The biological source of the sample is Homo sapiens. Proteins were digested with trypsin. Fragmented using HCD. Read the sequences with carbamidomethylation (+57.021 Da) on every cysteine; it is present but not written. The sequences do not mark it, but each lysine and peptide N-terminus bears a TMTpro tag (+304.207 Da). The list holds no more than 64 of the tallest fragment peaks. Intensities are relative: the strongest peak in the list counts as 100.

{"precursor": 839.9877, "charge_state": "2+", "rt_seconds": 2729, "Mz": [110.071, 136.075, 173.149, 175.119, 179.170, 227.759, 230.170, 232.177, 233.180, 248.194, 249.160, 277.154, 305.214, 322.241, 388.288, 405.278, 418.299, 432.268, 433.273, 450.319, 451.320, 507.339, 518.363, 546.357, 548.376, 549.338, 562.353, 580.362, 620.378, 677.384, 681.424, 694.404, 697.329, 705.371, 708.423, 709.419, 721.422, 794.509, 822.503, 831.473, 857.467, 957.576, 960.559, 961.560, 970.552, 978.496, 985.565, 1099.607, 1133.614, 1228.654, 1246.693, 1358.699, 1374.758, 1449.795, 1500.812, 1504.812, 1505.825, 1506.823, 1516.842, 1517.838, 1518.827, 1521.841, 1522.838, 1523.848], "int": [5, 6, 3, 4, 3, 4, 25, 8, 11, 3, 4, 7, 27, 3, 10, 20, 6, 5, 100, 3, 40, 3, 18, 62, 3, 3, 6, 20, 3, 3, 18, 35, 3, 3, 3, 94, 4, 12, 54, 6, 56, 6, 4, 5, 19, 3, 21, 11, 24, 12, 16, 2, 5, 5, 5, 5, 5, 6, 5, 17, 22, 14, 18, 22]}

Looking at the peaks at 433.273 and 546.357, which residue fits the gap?
The two peaks differ by 113.084; this matches leucine or isoleucine (L/I), residue mass 113.084.

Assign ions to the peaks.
{"136.075": "imm. Y", "249.160": "int. IY-CO", "277.154": "int. IY", "305.214": "tag ion", "405.278": "a1", "433.273": "b1", "451.320": "y1", "518.363": "a2", "546.357": "b2", "562.353": "y2-H2O", "580.362": "y2", "677.384": "y3-NH3", "681.424": "a3", "694.404": "y3", "709.419": "b3", "794.509": "a4", "822.503": "b4", "831.473": "precursor-NH3^2", "857.467": "y4", "957.576": "a5", "970.552": "y5", "985.565": "b5", "1099.607": "b6", "1133.614": "y6", "1228.654": "b7", "1246.693": "y7"}

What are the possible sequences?
#1 QIYIYNEK | 0.99

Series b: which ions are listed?
b1, b2, b3, b4, b5, b6 and b7.